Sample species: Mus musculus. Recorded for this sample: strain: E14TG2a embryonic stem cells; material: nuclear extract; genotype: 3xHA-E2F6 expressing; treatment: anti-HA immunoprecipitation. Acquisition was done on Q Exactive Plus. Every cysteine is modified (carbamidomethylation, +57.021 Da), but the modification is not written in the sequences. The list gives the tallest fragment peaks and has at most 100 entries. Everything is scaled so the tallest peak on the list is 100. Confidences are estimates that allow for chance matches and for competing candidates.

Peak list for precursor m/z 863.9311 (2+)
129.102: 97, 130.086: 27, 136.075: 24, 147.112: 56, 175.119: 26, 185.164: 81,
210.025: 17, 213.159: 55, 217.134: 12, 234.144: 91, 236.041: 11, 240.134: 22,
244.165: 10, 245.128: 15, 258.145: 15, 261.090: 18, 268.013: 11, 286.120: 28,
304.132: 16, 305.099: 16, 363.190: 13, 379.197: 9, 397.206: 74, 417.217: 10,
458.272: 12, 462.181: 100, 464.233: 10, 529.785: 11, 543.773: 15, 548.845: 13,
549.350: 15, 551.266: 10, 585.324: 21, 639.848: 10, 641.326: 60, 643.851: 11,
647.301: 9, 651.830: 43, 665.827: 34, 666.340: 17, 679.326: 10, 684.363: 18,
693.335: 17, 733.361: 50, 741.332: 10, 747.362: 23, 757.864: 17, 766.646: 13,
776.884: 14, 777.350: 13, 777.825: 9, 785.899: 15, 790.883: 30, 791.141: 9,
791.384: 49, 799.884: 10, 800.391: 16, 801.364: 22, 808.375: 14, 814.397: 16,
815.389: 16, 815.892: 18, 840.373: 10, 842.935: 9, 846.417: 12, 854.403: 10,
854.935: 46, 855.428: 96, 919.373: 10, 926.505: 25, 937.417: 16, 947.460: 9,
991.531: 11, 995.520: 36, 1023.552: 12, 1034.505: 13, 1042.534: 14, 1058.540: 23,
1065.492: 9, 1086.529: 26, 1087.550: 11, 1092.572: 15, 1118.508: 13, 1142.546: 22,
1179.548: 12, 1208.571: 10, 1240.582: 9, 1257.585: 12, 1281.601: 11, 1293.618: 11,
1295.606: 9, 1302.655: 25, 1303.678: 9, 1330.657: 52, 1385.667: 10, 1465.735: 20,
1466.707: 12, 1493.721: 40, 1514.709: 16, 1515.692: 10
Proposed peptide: VLEKDRANCPFYSK
Match confidence: high
Other contenders: none
Formula: C76H119N21O23S
Error: -1.8 ppm
Backbone bonds with an ion: 10 of 13
Species: Mus musculus
Measured neutral mass: 1725.848 Da
Ions assigned: 129.102 is y1-H2O | 855.428 is p-NH3++ | 234.144 is y2 | 185.164 is a2 | 397.206 is y3 | 641.326 is y5 | 147.112 is y1 | 213.159 is b2 | 1330.657 is b11 | 791.384 is b13++ 13C | 854.935 is p-H2O++ | 1493.721 is b12 | 665.827 is b11++ | 790.883 is b13++ | 130.086 is y1-NH3 | 1086.529 is b9 | 1302.655 is a11 | 926.505 is b8 | 136.075 is imm Y | 1058.540 is a9 | 747.362 is b12++ | 801.364 is y6 | 240.134 is int. EK-H2O | 1142.546 is y9 | 585.324 is b5 | 1465.735 is a12 | 757.864 is y12++ | 666.340 is b11++ 13C | 693.335 is y11++ | 814.397 is y13++ | 1514.709 is y12 | 245.128 is int. PF | 543.773 is b9++ | 258.145 is int. EK | 217.134 is int. PF-CO | 1257.585 is y10 | 1087.550 is b9 13C | 1385.667 is y11 | 1515.692 is y12 13C | 1303.678 is a11 13C | 379.197 is y3-H2O